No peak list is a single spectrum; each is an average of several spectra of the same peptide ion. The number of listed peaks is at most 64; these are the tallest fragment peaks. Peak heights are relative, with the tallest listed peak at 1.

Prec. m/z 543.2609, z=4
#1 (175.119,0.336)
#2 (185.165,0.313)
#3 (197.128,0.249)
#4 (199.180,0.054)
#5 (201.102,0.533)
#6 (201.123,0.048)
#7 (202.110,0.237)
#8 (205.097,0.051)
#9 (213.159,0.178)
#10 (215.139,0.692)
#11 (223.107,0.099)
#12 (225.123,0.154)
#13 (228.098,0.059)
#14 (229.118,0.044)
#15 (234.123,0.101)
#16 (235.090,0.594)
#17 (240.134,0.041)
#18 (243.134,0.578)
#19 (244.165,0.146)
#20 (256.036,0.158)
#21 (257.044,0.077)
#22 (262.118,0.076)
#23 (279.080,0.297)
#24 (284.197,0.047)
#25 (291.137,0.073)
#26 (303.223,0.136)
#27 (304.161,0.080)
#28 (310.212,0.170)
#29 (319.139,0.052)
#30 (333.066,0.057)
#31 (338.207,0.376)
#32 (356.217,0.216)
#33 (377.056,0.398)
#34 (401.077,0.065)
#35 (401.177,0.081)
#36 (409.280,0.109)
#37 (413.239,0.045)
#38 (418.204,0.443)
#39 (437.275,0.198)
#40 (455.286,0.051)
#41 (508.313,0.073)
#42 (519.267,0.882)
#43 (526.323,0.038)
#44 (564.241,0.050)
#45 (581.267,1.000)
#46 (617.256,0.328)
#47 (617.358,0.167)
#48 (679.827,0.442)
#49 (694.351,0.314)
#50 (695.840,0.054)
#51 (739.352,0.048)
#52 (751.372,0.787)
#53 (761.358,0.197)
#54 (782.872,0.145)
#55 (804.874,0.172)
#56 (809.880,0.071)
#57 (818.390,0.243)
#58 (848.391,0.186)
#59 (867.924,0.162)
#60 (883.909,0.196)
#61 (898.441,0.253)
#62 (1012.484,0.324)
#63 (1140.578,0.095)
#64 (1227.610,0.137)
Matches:
1. ELIVAS(ph)SYSKNFGLYNER: 75%
2. ELIVASS(ph)YSKNFGLYNER: 20%
Source protein: Aspartate aminotransferase (aspC, P00509); Organism: Escherichia coli
Assigned peaks (top candidate):
175.119: y1
304.161: y2
418.204: y3
581.267: y4
291.137: y4(2+)
694.351: y5
751.372: y6
898.441: y7
1012.484: y8
1140.578: y9
1227.610: y10
695.840: y11(2+)
739.352: y12(2+)
243.134: b2
356.217: b3
455.286: b4
526.323: b5
401.177: y3-17
564.241: y4-17
225.123: b2-18
338.207: b3-18
437.275: b4-18
508.313: b5-18
215.139: a2
185.165: internal-IV-28
205.097: internal-FG
213.159: internal-IV
234.123: internal-NF-28
262.118: internal-NF
284.197: internal-IVA
319.139: internal-NFG

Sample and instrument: The specimen is from Escherichia coli. Fragmentation: HCD.